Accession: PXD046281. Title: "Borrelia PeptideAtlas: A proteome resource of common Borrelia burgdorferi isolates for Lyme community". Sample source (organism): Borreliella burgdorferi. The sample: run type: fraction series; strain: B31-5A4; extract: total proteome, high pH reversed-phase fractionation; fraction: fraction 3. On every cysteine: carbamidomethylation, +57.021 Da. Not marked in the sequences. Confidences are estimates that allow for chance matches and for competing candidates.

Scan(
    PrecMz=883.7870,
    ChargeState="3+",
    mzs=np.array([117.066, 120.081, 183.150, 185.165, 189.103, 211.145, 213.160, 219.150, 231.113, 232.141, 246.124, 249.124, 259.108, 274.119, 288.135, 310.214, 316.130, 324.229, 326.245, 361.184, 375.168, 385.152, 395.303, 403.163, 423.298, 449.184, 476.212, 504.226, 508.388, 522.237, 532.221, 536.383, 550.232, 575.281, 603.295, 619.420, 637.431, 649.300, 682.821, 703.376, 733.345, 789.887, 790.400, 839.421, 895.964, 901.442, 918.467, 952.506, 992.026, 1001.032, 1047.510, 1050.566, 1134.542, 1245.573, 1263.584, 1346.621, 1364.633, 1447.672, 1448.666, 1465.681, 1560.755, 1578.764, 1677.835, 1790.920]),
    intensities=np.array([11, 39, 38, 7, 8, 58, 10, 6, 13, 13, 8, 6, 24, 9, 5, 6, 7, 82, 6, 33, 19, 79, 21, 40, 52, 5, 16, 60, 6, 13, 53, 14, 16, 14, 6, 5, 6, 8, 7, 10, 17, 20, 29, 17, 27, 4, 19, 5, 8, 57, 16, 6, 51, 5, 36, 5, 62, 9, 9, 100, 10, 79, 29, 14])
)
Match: [-18.0106]-EFGSFVPILVLTTESEQSKVDEGR
Est. probability: 0.99
Mods: cyclisation to pyroglutamate on the N-terminus
Molecular formula: C118H185N29O40
Mass error: +2.2 ppm
Share of listed intensity explained: 90%
Precursor neutral mass: 2648.339 Da
Stretches of unproven order: E1-F2, Q17-S18, G23-R24
Peak assignments: [(232.14, "y2"), (361.18, "y3"), (476.21, "y4"), (575.28, "y5"), (703.38, "y6"), (918.47, "y8"), (1047.51, "y9"), (1134.54, "y10"), (1263.58, "y11"), (1364.63, "y12"), (682.82, "y12++"), (1465.68, "y13"), (733.35, "y13++"), (1578.76, "y14"), (789.89, "y14++"), (1677.84, "y15"), (839.42, "y15++"), (1790.92, "y16"), (895.96, "y16++"), (952.51, "y17++"), (1001.03, "y18++"), (1050.57, "y19++"), (259.11, "b2"), (316.13, "b3"), (403.16, "b4"), (550.23, "b5"), (649.30, "b6"), (901.44, "y8-NH3"), (1245.57, "y11-H2O"), (1346.62, "y12-H2O"), (1447.67, "y13-H2O"), (1448.67, "y13-NH3"), (1560.76, "y14-H2O"), (992.03, "y18-H2O++"), (385.15, "b4-H2O"), (532.22, "b5-H2O"), (231.11, "a2"), (375.17, "a4"), (522.24, "a5"), (183.15, "internal-PI-CO"), (185.17, "internal-LV-CO"), (211.15, "internal-PI"), (213.16, "internal-LV"), (310.21, "internal-VPI"), (324.23, "internal-PIL"), (326.25, "internal-ILV"), (423.30, "internal-VPIL"), (536.38, "internal-PILVL"), (637.43, "internal-PILVLT"), (120.08, "imm F"), (790.40, "y14++ isotope")]